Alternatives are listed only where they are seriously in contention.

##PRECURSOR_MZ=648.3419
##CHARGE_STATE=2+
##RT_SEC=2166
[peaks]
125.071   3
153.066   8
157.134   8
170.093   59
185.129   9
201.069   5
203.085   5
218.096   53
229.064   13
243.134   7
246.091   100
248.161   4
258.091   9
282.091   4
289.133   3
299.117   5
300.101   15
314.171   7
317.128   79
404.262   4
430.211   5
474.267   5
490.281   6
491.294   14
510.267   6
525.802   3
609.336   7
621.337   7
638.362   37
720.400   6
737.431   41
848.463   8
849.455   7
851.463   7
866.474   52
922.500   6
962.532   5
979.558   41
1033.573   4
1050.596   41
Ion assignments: y2 +TK at 248.161; y3 +R at 404.262; y4 +S at 491.294; y5 +F at 638.362; y6 +V at 737.431; y7 +E at 866.474; y8 +L at 979.558; y8^2+ at 490.281; y9 +A at 1050.596; y9^2+ at 525.802; b2 +NM at 246.091; b3 +A at 317.128; b4 +L at 430.211; y4-17 at 474.267; y5-17 at 621.337; y6-17 at 720.400; y7-18 at 848.463; y7-17 at 849.455; y8-17 at 962.532; y9-17 at 1033.573; b2-17 at 229.064; b3-18 at 299.117; b3-17 at 300.101; a2 at 218.096; a3 at 289.133; internal AL-28 at 157.134; internal AL at 185.129; internal MA at 203.085; internal LE at 243.134; internal ALE at 314.171
Peptide: NMALEVFSRTK
Assignment confidence: 0.99
Mods: none
Formula: C56H94N16O17S
Mass error: -0.9 ppm
Residues whose order the peaks leave open: N1-M2, T10-K11

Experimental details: Sample details: run type: standard. The spectra were recorded with HCD fragmentation. Origin: chemical peptide synthesis.